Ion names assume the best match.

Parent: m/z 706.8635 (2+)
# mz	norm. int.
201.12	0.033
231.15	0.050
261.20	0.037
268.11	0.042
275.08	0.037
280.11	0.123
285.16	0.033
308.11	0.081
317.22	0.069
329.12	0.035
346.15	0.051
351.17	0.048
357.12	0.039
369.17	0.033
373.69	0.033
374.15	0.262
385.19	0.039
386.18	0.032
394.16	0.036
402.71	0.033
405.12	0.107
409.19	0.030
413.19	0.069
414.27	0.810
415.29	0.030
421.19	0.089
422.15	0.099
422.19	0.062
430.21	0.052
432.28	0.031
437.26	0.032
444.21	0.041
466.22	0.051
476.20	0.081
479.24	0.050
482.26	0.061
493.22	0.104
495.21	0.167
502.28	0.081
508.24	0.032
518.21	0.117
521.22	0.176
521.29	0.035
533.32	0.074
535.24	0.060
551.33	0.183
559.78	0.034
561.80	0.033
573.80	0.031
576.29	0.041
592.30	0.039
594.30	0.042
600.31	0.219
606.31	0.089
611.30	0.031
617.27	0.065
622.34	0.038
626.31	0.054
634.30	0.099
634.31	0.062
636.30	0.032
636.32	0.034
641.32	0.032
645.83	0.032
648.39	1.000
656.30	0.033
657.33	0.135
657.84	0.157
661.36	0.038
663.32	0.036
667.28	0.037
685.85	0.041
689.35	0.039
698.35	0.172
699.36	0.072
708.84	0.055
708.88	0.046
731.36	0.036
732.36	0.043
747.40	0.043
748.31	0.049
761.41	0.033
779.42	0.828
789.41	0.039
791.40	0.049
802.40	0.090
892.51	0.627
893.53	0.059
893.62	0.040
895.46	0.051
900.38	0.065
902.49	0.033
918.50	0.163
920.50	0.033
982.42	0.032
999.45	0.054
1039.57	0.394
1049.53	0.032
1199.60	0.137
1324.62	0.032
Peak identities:
317.22,y3 +GLK
414.27,y4 +P
551.33,y5 +H
648.39,y6 +P
779.42,y7 +M
892.51,y8 +L
1039.57,y9 +F
1199.60,y10 +C(cam)
600.31,y10 2+
657.33,y11 2+ +N
374.15,b3 +VNC(cam)
521.22,b4 +F
634.30,b5 +L
999.45,b8 +MPH
357.12,b3-NH3
617.27,b5-NH3
748.31,b6-NH3
982.42,b8-NH3
346.15,a3
493.22,a4
606.31,a5
698.35,p-NH3 2+
275.08,int NC(cam)
280.11,int C(cam)F-CO
308.11,int C(cam)F
421.19,int C(cam)FL
422.15,int NC(cam)F
502.28,int PHPGL
535.24,int NC(cam)FL
657.84,y11 2+ isotope
Top hit: VNC(cam)FLMPHPGLK, probability 99%
Mods: carbamidomethylation on C3 | Formula: C64H101N17O15S2 | Mass error: +1.4 ppm | Backbone bonds with an ion: 9 of 11 | Precursor neutral mass: 1411.712 Da

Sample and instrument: The sample comes from Adineta vaga. Sample conditions: material: whole animal soluble protein extract. The digesting enzyme was trypsin. Instrument for these spectra: timsTOF Pro.